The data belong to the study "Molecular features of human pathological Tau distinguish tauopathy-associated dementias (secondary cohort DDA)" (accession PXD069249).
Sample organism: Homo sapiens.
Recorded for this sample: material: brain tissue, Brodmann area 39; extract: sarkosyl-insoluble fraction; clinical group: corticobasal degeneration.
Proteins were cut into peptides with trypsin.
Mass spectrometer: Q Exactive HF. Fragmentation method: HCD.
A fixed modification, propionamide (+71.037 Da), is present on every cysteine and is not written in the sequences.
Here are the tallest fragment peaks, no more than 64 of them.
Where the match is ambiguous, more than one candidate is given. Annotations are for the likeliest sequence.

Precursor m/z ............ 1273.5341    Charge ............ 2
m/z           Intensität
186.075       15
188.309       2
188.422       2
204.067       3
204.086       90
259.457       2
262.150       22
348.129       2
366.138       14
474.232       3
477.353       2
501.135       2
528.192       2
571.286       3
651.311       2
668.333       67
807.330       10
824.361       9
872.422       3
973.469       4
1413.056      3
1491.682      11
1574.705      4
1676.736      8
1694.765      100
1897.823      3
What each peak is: 262.150 y2 +SR | 474.232 y4 +PD | 571.286 y5 +P | 668.333 y6 +P | 872.422 y8 +GF | 973.469 y9 +T | 824.361 b7 | 651.311 y6-NH3 | 807.330 b7-NH3 | 186.075 ox HexNAc-H2O | 204.086 ox HexNAc | 366.138 ox HexHexNAc | 528.192 ox Hex2HexNAc | 1491.682 Y0 | 1694.765 Y1 | 1897.823 Y2
Top hit: FEN[Glycan:HexNAc2Hex4]QTGFPPPDSR, fairly confident, 90%
PTMs: an N-glycan of composition HexNAc2Hex4 on N3
Calculated mass: 2545.0490 Da
Mass error: +1.8 ppm
Intensity explained: 93%
Source protein: Versican core protein (VCAN, P13611)
Stretches of unproven order: F1-Q4, G6-F7, P10-D11, S12-R13